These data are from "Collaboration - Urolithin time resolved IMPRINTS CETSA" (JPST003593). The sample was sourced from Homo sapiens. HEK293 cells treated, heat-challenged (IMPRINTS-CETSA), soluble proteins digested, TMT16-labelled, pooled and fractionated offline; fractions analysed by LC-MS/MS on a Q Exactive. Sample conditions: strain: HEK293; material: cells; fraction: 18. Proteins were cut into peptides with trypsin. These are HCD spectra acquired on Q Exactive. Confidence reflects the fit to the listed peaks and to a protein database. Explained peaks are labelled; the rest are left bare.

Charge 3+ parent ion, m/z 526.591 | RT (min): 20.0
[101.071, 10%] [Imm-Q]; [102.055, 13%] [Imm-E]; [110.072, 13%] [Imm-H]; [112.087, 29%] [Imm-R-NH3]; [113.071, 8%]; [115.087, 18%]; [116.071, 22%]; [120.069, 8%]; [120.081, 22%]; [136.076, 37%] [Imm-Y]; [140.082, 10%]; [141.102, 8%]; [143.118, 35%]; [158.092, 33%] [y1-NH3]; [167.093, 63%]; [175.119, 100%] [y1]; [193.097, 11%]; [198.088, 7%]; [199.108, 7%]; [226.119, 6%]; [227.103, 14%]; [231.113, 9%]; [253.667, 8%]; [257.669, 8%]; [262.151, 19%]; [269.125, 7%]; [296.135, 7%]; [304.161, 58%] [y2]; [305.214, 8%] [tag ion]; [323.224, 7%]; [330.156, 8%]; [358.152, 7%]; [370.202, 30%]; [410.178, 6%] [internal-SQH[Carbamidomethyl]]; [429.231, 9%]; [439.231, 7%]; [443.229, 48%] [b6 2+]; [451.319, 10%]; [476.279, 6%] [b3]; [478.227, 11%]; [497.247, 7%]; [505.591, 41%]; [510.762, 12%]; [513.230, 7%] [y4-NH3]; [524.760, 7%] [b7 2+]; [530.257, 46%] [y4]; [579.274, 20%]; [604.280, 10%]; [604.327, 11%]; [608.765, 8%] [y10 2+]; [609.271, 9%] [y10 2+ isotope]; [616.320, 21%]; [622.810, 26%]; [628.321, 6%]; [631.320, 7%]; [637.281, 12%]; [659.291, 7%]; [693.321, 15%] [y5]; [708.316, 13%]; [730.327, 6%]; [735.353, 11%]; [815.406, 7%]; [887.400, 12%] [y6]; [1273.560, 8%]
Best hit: [TMTpro]-GGGSQH[Carbamidomethyl]YPEER
Estimated probability: 90%
Other contenders: nothing close
Mods: a TMTpro tag on the N-terminus and carbamidomethylation on H6
Monoisotopic mass: 1576.7555 Da
Bond coverage: 7 of 10
Organism: Homo sapiens